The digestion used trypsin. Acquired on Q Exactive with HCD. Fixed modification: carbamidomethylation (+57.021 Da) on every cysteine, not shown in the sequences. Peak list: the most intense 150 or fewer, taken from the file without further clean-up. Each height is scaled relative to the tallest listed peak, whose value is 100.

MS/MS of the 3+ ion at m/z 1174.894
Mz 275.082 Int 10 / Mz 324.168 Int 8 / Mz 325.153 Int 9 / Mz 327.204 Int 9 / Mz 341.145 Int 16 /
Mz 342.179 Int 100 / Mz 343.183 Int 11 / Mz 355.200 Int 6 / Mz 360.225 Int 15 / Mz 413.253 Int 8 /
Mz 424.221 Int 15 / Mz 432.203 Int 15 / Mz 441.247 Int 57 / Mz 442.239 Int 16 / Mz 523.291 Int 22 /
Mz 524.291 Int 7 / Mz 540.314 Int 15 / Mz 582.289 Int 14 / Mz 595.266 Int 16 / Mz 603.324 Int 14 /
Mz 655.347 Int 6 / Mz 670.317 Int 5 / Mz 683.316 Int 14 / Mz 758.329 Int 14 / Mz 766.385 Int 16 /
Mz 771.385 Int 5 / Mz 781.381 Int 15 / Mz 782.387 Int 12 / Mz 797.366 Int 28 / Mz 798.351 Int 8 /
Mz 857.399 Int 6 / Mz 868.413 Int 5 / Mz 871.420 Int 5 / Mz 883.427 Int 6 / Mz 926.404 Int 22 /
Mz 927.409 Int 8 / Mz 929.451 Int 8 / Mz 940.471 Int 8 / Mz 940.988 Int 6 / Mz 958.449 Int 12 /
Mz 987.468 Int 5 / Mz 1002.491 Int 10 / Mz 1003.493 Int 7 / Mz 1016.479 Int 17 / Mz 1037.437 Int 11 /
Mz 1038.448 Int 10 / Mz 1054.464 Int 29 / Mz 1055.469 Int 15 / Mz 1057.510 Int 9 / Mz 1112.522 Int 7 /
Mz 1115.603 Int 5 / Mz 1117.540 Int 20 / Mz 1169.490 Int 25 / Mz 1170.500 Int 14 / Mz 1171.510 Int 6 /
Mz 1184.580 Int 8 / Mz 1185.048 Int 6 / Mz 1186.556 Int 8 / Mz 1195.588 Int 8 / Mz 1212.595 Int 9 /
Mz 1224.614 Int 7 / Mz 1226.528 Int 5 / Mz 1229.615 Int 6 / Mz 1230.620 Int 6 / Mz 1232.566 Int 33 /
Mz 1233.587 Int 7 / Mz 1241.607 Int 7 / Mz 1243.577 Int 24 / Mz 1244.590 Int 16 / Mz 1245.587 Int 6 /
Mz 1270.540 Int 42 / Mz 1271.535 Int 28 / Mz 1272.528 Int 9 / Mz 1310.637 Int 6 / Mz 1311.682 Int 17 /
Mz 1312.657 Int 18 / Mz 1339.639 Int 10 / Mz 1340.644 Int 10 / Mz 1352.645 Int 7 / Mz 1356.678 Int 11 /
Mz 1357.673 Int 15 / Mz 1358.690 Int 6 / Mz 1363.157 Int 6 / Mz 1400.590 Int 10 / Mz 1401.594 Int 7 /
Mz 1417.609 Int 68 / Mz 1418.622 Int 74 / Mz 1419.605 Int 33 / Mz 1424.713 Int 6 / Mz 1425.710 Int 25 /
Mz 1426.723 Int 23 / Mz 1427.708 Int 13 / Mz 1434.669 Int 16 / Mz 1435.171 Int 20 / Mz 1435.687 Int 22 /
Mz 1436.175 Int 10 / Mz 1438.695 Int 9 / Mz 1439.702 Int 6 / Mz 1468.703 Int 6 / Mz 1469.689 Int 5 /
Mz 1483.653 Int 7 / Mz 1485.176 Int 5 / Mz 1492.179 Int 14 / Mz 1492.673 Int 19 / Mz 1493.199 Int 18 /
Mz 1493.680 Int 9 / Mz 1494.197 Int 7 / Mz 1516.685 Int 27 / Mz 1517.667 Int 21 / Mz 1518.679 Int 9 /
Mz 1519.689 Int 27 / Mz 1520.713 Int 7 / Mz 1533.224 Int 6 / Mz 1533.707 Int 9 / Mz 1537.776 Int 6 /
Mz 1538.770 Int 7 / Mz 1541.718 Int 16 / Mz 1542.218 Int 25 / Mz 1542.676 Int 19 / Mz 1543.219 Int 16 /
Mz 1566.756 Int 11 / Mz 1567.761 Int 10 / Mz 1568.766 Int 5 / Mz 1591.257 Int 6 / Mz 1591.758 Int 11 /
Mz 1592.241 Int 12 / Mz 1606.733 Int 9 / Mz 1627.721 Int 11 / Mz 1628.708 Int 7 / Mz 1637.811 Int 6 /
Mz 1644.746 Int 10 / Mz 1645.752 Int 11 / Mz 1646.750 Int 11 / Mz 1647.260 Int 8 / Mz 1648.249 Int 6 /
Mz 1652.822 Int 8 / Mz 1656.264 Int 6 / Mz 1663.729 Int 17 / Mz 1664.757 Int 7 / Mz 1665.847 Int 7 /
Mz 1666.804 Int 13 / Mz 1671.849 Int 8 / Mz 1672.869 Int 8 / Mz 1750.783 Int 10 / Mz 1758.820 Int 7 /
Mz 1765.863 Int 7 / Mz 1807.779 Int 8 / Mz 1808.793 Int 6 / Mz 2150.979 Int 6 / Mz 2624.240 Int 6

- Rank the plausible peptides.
  NVQVVDGSNELRNPENLQVFTDQENCYNVK (0.99)

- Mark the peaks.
  342.179 -> b3 | 1418.622 -> y11 13C | 1417.609 -> y11 | 441.247 -> b4 | 1270.540 -> y10 | 1232.566 -> y20-17(2+) | 1054.464 -> y8 | 1271.535 -> y10 13C | 797.366 -> y6 | 1516.685 -> y12 | 1542.218 -> y26(2+) 13C | 1425.710 -> b13 | 1169.490 -> y9 | 1426.723 -> b13 13C | 523.291 -> y4 | 926.404 -> y7 | 1435.171 -> y24(2+) 13C | 1492.673 -> y25(2+) 13C | 1311.682 -> b12 | 1434.669 -> y24(2+) | 1541.718 -> y26(2+) | 341.145 -> int(NPE) | 781.381 -> b8-18 | 360.225 -> y3 | 1055.469 -> y8 13C | 540.314 -> b5 | 424.221 -> b4-17 | 582.289 -> int(PENLQ) | 1492.179 -> y25(2+) | 1170.500 -> y9 13C | 683.316 -> y5 | 782.387 -> b8-18 13C | 1591.758 -> y27(2+) 13C | 1037.437 -> y8-17 | 1646.750 -> y13 13C2 | 1645.752 -> y13 13C | 343.183 -> b3 13C | 1627.721 -> y13-17 | 1644.746 -> y13 | 1400.590 -> y11-17 | 1038.448 -> y8-17 13C | 275.082 -> int(NC) | 1272.528 -> y10 13C2 | 325.153 -> b3-17 | 327.204 -> int(VQV) | 324.168 -> b3-18 | 927.409 -> y7 13C | 413.253 -> a4 | 1184.580 -> y19(2+) | 524.291 -> y4 13C | 1401.594 -> y11-17 13C | 1765.863 -> b16 | 1483.653 -> y25-17(2+) | 1533.224 -> y26-17(2+) | 883.427 -> b16(2+) | 655.347 -> b6 | 1591.257 -> y27(2+) | 1171.510 -> y9 13C2

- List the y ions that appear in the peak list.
  y3, y4, y5, y6, y7, y8, y9, y10, y11, y12, y13, y19, y24, y25, y26 and y27.

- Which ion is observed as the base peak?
  At m/z 342.179: b3, corresponding to the first 3 residues (NVQ), charge 1+.

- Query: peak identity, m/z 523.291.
  You are looking at y4 at m/z 523.291, which corresponds to the last 4 residues (YNVK), charge 1+.

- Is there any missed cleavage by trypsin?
  1 skipped, after R12.